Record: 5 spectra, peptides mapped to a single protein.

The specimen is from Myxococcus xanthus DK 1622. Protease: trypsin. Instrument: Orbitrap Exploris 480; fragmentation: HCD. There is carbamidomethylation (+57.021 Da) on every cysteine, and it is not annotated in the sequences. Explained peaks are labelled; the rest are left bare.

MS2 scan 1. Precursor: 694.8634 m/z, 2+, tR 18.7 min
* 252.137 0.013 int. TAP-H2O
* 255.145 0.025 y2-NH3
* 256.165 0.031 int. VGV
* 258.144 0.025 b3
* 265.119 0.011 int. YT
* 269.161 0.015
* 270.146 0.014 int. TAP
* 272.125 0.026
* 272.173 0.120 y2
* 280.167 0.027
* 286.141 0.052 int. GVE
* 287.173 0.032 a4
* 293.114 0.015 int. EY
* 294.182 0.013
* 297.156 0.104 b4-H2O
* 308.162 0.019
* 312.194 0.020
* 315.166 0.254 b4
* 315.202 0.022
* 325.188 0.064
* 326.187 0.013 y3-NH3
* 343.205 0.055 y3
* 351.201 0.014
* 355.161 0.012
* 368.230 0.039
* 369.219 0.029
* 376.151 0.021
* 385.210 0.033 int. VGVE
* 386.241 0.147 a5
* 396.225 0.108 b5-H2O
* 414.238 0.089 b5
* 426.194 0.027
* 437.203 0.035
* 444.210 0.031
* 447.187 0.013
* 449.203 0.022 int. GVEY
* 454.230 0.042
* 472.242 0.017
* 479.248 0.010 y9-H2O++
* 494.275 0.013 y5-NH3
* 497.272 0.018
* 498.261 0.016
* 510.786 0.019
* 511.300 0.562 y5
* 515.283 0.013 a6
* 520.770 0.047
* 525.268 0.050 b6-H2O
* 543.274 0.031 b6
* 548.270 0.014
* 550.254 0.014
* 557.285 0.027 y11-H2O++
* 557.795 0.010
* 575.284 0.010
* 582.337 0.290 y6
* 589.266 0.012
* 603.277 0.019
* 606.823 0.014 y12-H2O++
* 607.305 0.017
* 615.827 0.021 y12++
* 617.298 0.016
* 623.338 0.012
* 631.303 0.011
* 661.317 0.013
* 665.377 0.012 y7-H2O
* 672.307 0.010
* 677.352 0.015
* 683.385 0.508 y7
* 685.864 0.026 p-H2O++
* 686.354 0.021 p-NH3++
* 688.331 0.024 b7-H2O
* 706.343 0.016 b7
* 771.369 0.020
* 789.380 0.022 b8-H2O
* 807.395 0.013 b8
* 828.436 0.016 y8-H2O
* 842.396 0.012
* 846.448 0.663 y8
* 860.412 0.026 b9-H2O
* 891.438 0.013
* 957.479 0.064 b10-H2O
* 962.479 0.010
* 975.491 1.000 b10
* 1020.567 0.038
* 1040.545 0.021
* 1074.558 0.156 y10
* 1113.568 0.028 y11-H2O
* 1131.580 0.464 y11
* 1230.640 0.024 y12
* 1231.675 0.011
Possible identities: {"ASVGVEYTAPAAPR": "99%"}

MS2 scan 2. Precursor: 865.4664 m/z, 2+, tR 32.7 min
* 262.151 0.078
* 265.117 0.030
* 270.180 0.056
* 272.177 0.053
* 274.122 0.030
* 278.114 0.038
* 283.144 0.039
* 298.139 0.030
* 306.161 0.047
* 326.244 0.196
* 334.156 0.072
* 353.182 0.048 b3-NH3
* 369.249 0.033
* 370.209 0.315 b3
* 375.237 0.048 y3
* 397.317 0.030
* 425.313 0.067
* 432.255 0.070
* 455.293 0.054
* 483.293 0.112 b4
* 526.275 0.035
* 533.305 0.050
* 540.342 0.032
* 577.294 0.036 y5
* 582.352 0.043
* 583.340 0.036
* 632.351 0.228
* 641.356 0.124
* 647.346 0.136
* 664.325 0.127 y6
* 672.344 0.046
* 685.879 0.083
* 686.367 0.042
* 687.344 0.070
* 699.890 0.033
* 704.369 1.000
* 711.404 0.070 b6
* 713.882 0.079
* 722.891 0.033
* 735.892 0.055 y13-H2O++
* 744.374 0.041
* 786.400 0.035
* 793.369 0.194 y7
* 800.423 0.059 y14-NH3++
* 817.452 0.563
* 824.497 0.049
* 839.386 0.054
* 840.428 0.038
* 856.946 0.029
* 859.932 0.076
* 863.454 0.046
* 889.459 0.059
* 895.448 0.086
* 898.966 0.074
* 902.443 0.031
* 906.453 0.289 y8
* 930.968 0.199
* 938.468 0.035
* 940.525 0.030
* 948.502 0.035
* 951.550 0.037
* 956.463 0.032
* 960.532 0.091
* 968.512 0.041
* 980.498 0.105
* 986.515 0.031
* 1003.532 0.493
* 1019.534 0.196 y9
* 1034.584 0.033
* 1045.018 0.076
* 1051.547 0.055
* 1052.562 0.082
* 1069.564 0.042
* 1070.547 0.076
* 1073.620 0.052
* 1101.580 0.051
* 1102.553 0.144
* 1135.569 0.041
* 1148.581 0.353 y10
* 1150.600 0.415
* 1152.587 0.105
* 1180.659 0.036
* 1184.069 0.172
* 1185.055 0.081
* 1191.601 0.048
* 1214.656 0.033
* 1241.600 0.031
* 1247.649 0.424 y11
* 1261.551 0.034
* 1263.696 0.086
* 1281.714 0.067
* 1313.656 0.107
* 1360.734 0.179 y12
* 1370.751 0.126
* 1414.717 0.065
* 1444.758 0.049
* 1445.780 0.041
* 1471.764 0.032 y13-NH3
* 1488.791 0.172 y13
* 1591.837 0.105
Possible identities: {"LQQIVEILESSDVTR": "99%"}

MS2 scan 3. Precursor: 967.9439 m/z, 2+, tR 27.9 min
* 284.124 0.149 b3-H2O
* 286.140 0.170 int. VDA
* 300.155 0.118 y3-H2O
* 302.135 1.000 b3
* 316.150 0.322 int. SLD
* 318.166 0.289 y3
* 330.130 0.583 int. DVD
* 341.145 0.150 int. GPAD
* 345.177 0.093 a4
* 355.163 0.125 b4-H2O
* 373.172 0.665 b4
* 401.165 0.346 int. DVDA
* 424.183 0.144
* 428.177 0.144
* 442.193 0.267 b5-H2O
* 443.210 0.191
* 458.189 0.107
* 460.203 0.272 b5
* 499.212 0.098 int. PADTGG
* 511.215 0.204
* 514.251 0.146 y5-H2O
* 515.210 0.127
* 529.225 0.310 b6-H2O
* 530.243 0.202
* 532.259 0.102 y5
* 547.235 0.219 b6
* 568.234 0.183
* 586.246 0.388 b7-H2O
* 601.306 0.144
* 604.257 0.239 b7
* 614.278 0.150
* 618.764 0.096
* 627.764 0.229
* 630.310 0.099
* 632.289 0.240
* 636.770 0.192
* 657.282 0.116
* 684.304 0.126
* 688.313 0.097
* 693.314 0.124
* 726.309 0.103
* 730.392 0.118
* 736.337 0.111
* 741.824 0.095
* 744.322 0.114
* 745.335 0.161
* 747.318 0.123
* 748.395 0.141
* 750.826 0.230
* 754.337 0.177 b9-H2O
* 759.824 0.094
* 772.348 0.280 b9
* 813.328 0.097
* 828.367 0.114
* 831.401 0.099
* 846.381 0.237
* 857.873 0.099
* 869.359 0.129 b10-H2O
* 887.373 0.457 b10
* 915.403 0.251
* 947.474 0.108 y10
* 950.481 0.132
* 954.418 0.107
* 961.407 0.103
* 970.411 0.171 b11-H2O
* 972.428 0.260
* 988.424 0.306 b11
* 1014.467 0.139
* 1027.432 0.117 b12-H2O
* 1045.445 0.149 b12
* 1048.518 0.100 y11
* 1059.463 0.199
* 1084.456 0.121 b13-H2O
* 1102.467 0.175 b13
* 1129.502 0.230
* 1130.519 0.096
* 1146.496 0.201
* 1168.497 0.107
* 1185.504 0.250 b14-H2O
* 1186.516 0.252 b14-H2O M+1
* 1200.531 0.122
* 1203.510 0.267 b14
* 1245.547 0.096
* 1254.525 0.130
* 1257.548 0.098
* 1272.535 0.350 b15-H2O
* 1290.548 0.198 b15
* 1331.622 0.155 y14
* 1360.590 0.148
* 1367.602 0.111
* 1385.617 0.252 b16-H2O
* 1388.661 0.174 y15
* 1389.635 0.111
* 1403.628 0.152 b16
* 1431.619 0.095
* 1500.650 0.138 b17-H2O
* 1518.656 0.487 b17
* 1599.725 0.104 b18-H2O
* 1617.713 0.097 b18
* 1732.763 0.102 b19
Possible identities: {"TEAASSGPADTGGTSLDVDAL": "99%"}

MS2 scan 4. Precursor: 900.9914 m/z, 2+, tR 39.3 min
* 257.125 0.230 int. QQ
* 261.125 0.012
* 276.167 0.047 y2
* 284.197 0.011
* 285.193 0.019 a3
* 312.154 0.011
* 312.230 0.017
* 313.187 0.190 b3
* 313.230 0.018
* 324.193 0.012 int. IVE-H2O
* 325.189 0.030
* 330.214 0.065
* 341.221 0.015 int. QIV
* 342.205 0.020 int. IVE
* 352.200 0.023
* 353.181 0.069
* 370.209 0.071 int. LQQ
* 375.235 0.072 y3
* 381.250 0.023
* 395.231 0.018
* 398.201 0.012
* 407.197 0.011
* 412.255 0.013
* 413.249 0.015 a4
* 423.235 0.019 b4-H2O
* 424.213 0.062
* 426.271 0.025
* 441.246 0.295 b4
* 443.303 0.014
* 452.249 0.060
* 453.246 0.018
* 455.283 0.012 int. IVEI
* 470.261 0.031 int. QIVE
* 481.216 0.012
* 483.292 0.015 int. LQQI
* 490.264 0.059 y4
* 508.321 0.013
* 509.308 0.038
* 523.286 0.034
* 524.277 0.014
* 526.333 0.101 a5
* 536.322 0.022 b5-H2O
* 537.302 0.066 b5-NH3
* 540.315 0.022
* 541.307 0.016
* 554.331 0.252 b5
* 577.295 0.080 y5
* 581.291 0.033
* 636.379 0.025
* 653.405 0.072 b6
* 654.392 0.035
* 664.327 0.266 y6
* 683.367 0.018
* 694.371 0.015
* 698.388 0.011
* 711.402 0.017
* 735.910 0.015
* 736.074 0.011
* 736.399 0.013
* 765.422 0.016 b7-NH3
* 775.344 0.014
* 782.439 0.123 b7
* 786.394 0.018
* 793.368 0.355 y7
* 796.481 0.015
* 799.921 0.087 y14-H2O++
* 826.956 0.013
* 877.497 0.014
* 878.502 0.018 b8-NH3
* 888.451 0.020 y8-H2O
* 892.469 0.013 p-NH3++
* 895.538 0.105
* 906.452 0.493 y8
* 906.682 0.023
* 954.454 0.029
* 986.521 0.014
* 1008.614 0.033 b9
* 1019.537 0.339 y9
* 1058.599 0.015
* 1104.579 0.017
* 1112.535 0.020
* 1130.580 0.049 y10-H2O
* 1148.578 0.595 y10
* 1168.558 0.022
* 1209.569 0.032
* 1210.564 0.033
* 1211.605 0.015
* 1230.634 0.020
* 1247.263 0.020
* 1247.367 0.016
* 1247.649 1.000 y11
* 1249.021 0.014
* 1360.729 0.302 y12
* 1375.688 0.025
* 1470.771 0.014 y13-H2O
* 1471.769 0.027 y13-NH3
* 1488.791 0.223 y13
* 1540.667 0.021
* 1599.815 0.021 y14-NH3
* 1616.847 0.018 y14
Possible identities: {"ALQQIVEILESSDVTR": "99%"}

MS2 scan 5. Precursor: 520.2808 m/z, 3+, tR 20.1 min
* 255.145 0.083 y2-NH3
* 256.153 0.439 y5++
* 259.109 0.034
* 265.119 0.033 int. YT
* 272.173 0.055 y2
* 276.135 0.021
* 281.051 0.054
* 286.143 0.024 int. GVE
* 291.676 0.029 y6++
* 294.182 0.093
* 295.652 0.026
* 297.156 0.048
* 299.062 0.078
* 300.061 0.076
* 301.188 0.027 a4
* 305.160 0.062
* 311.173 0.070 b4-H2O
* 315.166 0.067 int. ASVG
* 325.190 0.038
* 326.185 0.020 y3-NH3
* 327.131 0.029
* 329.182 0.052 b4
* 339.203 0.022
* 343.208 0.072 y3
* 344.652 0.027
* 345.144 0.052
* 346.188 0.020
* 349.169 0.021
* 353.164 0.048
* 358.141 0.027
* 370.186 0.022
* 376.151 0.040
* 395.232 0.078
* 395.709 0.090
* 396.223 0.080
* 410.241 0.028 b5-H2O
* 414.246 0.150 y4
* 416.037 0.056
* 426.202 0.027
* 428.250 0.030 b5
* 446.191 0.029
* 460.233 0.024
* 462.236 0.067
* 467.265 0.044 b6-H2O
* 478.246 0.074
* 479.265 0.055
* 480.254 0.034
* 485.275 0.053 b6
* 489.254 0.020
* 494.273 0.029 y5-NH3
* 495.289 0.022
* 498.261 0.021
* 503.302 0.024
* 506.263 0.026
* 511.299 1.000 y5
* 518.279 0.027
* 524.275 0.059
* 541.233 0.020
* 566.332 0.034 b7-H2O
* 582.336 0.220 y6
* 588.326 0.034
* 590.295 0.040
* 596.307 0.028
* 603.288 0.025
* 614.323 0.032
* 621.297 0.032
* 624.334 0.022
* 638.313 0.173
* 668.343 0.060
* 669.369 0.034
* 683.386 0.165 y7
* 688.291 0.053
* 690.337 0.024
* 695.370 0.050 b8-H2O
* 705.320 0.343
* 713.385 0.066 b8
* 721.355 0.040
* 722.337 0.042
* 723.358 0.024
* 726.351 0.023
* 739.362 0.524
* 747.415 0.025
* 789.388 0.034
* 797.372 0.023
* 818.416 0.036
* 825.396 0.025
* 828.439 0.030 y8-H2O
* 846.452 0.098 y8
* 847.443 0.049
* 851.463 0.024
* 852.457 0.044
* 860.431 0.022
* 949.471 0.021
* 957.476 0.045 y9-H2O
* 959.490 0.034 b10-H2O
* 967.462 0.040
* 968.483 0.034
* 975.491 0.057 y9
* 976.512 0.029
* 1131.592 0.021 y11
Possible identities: {"VAASVGVEYTAPAAPR": "99%"}

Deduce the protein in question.
Biotin carboxyl carrier protein of acetyl-CoA carboxylase (accB, Q1D0B8).

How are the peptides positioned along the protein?
TEAASSGPADTGGTSLDVDAL (16-36), ALQQIVEILESSDVTR (35-50), LQQIVEILESSDVTR (36-50), VAASVGVEYTAPAAPR (81-96), ASVGVEYTAPAAPR (83-96).

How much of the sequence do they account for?
51 of its 199 residues (26%).